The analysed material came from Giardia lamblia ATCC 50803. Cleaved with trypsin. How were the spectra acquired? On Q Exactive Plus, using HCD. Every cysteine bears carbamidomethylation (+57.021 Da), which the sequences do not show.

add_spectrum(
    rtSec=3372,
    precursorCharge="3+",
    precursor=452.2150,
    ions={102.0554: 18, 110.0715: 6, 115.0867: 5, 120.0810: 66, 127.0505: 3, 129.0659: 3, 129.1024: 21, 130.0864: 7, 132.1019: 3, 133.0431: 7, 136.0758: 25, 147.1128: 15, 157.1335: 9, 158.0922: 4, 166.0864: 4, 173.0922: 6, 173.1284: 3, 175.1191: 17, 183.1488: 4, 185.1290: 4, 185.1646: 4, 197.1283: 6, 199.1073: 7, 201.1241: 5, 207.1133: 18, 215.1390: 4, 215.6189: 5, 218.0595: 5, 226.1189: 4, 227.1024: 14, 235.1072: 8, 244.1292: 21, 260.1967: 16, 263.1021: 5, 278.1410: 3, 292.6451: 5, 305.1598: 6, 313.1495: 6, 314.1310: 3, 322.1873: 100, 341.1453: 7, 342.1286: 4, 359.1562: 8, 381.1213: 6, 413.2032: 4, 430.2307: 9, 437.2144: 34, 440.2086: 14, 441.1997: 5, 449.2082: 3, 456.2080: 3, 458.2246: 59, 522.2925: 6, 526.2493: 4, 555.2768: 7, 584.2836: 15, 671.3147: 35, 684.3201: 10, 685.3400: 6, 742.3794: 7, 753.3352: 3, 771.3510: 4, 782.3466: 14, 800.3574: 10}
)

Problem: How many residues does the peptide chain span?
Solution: It contains 11 residues.

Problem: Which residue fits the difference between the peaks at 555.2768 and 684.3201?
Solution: Difference 129.0433, in line with glutamate (E) (residue mass 129.0426).

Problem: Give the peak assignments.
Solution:
mz,ion
175.1191,y1 +R
322.1873,y2 +F
437.2144,y3 +D
584.2836,y4 +F
292.6451,y4^2+
671.3147,y5 +S
800.3574,y6 +E
449.2082,y7^2+ +P
244.1292,b2 +KD
359.1562,b3 +D
458.2246,b4 +V
555.2768,b5 +P
278.1410,b5^2+
684.3201,b6 +E
771.3510,b7 +S
158.0922,y1-NH3
305.1598,y2-NH3
782.3466,y6-H2O
226.1189,b2-H2O
227.1024,b2-NH3
341.1453,b3-H2O
342.1286,b3-NH3
441.1997,b4-NH3
753.3352,b7-H2O
430.2307,a4
197.1283,internal VP
207.1133,internal SF-CO
235.1072,internal SF
263.1021,internal FD
413.2032,internal VPES
102.0554,immonium E
120.0810,immonium F

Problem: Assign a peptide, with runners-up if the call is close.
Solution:
* KDDVPESFDFR (very high, 99%)

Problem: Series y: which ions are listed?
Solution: y1, y2, y3, y4, y5, y6 and y7.

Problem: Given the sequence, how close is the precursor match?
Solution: +2.3 ppm, based on a calculated m/z of 452.2140.

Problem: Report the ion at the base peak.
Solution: For m/z 322.1873, the assignment is y2: the last 2 residues (FR), charge 1+.

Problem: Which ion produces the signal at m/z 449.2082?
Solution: The signal at m/z 449.2082 is annotated y7^2+: the last 7 residues (PESFDFR), charge 2+.